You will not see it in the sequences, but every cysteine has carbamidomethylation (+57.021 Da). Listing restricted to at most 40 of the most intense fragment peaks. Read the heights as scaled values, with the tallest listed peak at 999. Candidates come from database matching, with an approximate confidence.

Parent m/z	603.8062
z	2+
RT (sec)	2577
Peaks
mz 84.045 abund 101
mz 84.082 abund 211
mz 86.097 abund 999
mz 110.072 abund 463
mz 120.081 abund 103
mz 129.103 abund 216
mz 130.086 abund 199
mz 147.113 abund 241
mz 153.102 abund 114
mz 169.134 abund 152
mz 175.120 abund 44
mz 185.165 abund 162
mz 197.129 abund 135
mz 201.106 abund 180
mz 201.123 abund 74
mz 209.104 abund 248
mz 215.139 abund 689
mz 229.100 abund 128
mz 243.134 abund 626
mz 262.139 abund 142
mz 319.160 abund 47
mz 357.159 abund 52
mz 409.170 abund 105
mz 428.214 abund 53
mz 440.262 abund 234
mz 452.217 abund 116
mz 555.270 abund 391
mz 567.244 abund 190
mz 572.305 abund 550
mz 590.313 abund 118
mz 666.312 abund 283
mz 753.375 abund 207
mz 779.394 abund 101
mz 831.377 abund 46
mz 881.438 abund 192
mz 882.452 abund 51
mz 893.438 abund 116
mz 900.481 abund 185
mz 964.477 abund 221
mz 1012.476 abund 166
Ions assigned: 147.11 [y1], 452.22 [y4], 567.24 [y5], 666.31 [y6], 779.39 [y7], 893.44 [y8], 964.48 [y9], 243.13 [b2], 428.21 [b4], 129.10 [y1-H2O], 130.09 [y1-NH3], 900.48 [y9-CH4SO], 215.14 [a2], 84.05 [imm. E-H2O], 84.08 [imm. K-NH3], 86.10 [imm. L/I]
Peptide matches:
  IEANLVDM(+15.99)ASK, probability 99%
Mods: oxidation on M8
Formula: C50H87N13O19S
Monoisotopic mass: 1205.5962 Da
Precursor mass error: +1.4 ppm
From protein: 4-hydroxy-3-methylbut-2-en-1-yl diphosphate synthase (flavodoxin) (ispG, Q9ZLL0)
Species: Helicobacter pylori
Measured neutral mass: 1205.598 Da
Stretches of unproven order: I1-E2, M8-S10
Probably co-isolated: VPMQYTVAGDK, charge 2, m/z 604.80; its peaks: 197.13 [b2], 262.14 [y2], 319.16 [y3], 590.31 [y6], 753.38 [y7], 881.44 [y8], 1012.48 [y9]

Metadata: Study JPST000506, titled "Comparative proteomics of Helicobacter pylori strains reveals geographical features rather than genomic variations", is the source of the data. Experimental condition: organism: Helicobacter pylori. Enzymatic digestion was performed using trypsin.